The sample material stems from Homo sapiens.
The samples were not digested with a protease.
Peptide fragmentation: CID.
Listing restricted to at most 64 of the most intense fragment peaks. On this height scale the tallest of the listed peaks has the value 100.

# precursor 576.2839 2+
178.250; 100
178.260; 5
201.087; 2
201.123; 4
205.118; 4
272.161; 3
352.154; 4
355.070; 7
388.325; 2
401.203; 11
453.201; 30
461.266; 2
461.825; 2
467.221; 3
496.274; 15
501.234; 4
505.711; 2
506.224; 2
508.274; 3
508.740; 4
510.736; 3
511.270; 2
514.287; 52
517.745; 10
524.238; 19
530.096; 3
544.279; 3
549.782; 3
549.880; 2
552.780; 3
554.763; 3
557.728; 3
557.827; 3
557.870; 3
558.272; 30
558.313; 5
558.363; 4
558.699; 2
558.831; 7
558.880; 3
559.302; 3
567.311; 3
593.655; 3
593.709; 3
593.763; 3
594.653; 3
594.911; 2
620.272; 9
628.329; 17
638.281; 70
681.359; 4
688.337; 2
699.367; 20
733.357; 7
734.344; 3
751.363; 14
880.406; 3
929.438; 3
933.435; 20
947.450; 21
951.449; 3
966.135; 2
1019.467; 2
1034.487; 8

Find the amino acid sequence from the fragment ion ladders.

Taking the precursor at m/z 576.2839 with its charge of 2+, we get a neutral mass of 1150.553 Da.

y ions in order from the C-terminus, measured from water plus a proton (19.018):
y2 205.118: +186.100 = a gap (could be S + V, in either order)
y3 352.154: +147.036 = M(+15.99)
y4 453.201: +101.047 = T
y5 524.238: +71.037 = A
y6 638.281: +114.043 = N
y7 751.363: +113.082 = L/I
y8 880.406: +129.043 = E
y9 951.449: +71.043 = A
Step from the final y ion to the whole peptide (MH+): 200.11 = a gap (could be L/I + S, or T + V, in either order)

b series | from N-terminus | start H+ (1.007):
b2 201.123: +200.116 = a gap (could be L/I + S, or T + V, in either order)
b3 272.161: +71.038 = A
b4 401.203: +129.042 = E
b5 514.287: +113.084 = L/I
b6 628.329: +114.042 = N
b7 699.367: +71.038 = A
b9 947.450: +248.083 = a gap (could be M(+15.99) + T, in either order)
b10 1034.487: +87.037 = S
The last b ion falls 99.06 short of MH+ minus water, which corresponds to V

Partial sequence: [200.116]AELNATM(ox)SV. I and L are not distinguished.

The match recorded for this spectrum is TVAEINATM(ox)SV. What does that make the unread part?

Gap 200.116 -> TV (200.116)
Its calculated mass is 1150.554 Da, and the precursor gives 1150.553.

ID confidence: 0.99
Matched peaks: 638.281 = y6, 514.287 = b5, 453.201 = y4, 947.450 = b9, 699.367 = b7, 933.435 = y9-H2O, 524.238 = y5, 628.329 = b6, 496.274 = b5-H2O, 751.363 = y7, 401.203 = b4, 620.272 = y6-H2O, 1034.487 = b10, 733.357 = y7-H2O, 681.359 = b7-H2O, 201.123 = b2, 352.154 = y3, 205.118 = y2, 272.161 = b3, 880.406 = y8, 951.449 = y9, 929.438 = b9-H2O, 734.344 = y7-NH3, 506.224 = y5-H2O, 201.087 = AE internal